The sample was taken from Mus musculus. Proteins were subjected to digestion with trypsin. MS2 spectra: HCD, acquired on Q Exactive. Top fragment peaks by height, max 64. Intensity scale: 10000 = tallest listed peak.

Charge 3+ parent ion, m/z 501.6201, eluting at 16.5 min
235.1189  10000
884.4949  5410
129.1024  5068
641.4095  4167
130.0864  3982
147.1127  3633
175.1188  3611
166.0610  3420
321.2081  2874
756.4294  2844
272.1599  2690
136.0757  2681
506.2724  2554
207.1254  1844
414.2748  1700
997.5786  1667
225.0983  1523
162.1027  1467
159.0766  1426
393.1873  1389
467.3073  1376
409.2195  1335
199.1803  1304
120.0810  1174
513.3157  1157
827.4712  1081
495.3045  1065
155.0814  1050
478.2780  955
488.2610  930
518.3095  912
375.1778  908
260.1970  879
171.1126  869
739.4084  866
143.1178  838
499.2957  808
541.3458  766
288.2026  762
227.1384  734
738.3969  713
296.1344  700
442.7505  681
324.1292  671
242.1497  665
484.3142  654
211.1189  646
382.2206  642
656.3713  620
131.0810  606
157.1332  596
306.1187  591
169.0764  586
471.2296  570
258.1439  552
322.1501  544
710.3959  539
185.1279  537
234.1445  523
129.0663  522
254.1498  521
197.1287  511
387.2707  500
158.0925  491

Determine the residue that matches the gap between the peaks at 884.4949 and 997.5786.
Delta = 113.0837; match: leucine or isoleucine (L/I) (residue mass 113.0841).

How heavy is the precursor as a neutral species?
Computed: 1501.838 Da. Method: (m/z − 1.00728) × 3.

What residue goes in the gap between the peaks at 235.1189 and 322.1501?
Delta = 87.0312; match: serine (S) (residue mass 87.0320).

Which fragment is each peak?
147.1127 [y1 +K] | 260.1970 [y2 +L] | 414.2748 [y4 +PG] | 641.4095 [y6 +AR] | 321.2081 [y6^2] | 756.4294 [y7 +D] | 827.4712 [y8 +A] | 884.4949 [y9 +G] | 442.7505 [y9^2] | 997.5786 [y10 +L] | 499.2957 [y10^2] | 235.1189 [b2 +PH] | 322.1501 [b3 +S] | 393.1873 [b4 +A] | 506.2724 [b5 +L] | 129.1024 [y1-18] | 130.0864 [y1-17] | 739.4084 [y7-17] | 375.1778 [b4-18] | 488.2610 [b5-18] | 207.1254 [a2] | 478.2780 [a5] | 129.0663 [internal-GA] | 131.0810 [internal-SA-28] | 143.1178 [internal-LG-28] | 155.0814 [internal-PG] | 157.1332 [internal-AL-28] | 159.0766 [internal-SA] | 171.1126 [internal-LG] | 185.1279 [internal-AL] | 225.0983 [internal-HS] | 242.1497 [internal-LGA] | 254.1498 [internal-SAL-18] | 272.1599 [internal-SAL] | 296.1344 [internal-HSA] | 382.2206 [internal-ARPG] | 409.2195 [internal-HSAL]

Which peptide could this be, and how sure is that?
PHSALLGADARPGLK [99%]

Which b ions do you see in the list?
b2, b3, b4 and b5.

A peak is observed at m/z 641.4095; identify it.
m/z 641.4095 is identified as y6, representing the last 6 residues (ARPGLK), charge 1+.